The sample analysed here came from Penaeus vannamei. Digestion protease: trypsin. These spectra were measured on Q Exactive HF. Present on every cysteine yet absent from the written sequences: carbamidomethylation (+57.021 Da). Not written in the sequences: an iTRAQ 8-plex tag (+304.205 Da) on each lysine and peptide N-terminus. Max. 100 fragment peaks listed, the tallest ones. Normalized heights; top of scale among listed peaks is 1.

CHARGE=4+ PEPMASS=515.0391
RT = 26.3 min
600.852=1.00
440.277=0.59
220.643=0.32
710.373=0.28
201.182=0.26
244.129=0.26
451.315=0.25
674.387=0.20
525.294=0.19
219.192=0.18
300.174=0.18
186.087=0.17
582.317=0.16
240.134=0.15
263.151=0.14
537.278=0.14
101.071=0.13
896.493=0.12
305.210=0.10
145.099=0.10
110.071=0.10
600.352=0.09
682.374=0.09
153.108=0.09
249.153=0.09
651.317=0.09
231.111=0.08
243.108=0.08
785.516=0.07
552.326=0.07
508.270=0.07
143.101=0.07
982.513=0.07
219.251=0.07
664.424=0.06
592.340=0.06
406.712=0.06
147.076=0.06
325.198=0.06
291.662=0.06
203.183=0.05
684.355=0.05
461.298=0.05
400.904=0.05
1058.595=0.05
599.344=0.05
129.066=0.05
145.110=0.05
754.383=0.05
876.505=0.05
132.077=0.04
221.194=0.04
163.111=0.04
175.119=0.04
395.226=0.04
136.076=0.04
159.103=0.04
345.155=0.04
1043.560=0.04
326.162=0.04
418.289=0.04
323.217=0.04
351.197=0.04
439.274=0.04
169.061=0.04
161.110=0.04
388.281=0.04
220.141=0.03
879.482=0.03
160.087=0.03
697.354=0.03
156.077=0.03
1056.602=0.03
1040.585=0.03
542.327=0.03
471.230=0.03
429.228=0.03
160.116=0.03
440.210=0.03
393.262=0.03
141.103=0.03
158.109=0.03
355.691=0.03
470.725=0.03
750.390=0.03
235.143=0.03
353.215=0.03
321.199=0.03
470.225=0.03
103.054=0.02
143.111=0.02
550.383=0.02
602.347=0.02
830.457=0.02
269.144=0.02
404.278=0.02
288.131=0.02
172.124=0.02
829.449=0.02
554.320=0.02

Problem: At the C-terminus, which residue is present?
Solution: Lysine (K)

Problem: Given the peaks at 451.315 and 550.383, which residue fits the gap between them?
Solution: A gap of 99.068 fits valine (V), residue mass 99.068.

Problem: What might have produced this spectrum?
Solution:
- YGGQFPARPDNVK (prob. 0.99)

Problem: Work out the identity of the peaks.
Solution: y8 2+ at 600.852 | a1 at 440.277 | b4 at 710.373 | y1 at 451.315 | y9 2+ at 674.387 | b2 at 525.294 | b3 at 582.317 | int(PARPD) at 537.278 | imm Q at 101.071 | intact tag at 305.210 | a4 at 682.374 | int(PARPDN) at 651.317 | int(GGQ) at 243.108 | y7 2+ at 552.326 | y3 at 664.424 | y8-NH3 2+ at 592.340 | int(PAR) at 325.198 | y8 3+ at 400.904 | b11 2+ at 754.383 | y5 at 876.505 | imm Y at 136.076 | b10 2+ at 697.354 | y2 at 550.383 | a3 at 554.320

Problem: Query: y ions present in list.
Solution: y1, y2, y3, y5, y7, y8 and y9.

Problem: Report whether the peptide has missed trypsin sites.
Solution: No site was missed.

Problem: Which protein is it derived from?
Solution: Hemocyanin (A0A1Y0DT76), residues 278 to 290 (not unique: other genes encoding it, 4).